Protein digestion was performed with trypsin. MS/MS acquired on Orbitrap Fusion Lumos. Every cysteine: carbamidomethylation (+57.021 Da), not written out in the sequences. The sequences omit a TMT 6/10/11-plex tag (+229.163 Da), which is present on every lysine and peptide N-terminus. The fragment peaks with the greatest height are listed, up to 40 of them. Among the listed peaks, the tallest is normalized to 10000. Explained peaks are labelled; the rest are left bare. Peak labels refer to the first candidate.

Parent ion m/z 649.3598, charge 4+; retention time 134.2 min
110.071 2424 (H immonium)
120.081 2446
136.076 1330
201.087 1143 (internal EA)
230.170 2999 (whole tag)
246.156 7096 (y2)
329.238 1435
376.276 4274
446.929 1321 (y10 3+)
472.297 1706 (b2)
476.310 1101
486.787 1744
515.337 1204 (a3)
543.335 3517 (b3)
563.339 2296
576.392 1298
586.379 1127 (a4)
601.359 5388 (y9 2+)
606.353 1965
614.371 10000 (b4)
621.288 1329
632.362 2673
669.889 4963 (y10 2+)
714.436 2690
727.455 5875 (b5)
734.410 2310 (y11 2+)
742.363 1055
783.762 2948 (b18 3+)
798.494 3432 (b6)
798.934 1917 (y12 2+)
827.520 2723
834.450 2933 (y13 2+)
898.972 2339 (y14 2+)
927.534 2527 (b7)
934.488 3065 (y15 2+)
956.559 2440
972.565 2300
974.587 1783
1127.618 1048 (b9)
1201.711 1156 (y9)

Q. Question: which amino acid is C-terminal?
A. Arginine, written R.

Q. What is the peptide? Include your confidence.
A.
* LEAAIAEAEEHGELALKDAR - 99%

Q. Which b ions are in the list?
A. b2, b3, b4, b5, b6, b7, b9 and b18.

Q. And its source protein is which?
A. Keratin, type II cytoskeletal 7 (KRT7, A0ABI8AL73), residues 334 to 353.

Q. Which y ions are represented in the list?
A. y2, y9, y10, y11, y12, y13, y14 and y15.

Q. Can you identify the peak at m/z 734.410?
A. mz=734.410; ion=y11 2+; description=the last 11 residues (EHGELALKDAR), charge 2+